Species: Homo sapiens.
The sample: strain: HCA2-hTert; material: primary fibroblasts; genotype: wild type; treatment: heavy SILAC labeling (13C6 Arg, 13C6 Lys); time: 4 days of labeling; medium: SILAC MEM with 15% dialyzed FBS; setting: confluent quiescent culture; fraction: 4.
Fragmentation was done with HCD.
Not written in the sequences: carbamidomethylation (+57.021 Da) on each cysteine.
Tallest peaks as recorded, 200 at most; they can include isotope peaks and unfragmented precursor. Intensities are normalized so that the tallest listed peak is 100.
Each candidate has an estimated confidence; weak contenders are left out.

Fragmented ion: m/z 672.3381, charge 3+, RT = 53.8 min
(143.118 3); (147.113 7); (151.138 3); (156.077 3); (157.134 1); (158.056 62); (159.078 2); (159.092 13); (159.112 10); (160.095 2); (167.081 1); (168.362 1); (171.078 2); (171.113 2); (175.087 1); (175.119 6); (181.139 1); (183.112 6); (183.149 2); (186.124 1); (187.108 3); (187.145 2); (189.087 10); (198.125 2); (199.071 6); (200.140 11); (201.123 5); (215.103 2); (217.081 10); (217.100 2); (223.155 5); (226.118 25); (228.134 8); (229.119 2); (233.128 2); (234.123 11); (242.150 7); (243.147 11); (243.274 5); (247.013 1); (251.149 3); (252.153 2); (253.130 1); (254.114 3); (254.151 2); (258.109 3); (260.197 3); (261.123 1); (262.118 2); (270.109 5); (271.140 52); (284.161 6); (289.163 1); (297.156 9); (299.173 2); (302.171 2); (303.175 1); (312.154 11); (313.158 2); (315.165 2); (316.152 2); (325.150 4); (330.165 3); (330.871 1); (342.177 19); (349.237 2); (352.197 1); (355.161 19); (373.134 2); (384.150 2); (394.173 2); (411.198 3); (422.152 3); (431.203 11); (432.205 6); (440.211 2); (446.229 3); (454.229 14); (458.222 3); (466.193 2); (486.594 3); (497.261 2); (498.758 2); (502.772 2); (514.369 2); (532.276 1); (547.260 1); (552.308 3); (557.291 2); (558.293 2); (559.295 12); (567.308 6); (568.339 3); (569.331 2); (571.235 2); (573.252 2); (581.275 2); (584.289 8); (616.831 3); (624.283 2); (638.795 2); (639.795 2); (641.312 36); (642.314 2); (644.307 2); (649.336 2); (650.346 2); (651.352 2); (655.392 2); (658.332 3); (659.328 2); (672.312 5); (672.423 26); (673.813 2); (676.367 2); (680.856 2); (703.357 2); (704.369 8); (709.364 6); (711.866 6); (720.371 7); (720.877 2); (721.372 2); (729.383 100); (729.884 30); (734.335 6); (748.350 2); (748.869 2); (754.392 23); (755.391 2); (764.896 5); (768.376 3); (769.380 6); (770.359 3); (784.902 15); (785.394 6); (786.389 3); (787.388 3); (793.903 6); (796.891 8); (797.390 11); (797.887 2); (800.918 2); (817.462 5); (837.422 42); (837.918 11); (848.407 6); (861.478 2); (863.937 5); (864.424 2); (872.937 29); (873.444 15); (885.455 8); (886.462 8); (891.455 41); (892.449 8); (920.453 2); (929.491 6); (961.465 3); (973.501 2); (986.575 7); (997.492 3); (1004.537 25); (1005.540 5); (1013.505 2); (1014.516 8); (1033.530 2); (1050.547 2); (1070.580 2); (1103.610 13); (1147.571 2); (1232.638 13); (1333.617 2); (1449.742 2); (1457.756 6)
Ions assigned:
internal-IG-CO: 143.118
b1: 158.056
internal-AS: 159.078
internal-IG: 171.113
y1: 175.119
internal-SE-CO: 189.087
internal-PQ-CO: 198.125
internal-SE-H2O: 199.071
internal-EV-CO: 201.123
internal-SE: 217.081
internal-LH-CO: 223.155
internal-PQ: 226.118
internal-EV: 229.119
a2: 243.147
internal-LH: 251.149
b2-H2O: 253.130
b2-NH3: 254.114
internal-QE: 258.109
b2: 271.140
y2: 289.163
y6-H2O(2+): 312.154
b3-NH3: 325.150
b3: 342.177
internal-EPQ: 355.161
b4-H2O: 411.198
y8(2+): 446.229
internal-PQEV: 454.229
y4: 497.261
y9(2+): 502.772
y10(2+): 552.308
y5: 584.289
y11(2+): 616.831
y6-NH3: 624.283
y6: 641.312
y6+i: 642.314
y12(2+): 680.856
internal-PQEVLH: 704.369
y13-H2O(2+): 720.371
y13-H2O(2+)+i: 720.877
y13(2+): 729.383
y13(2+)+i: 729.884
y7: 754.392
y7+i: 755.391
y14-H2O(2+): 784.902
y14-NH3(2+): 785.394
y14(2+): 793.903
y15(2+): 837.422
y15(2+)+i: 837.918
b16(2+): 863.937
y16-NH3(2+): 864.424
y16(2+): 872.937
y16(2+)+i: 873.444
y8: 891.455
y17(2+): 929.491
y9: 1004.537
y9+i: 1005.540
y10: 1103.610
y11: 1232.638
y13: 1457.756
Candidate: (+43.01)-NLASEPQEVLHIGSAHNR
Reliability: 99%
Not ruled out: none
PTMs: carbamylation on the N-terminus
Theoretical neutral mass: 2013.9980 Da
Error: -2.8 ppm
Protein's organism: Homo sapiens
Residues the ladder does not order: A15-H16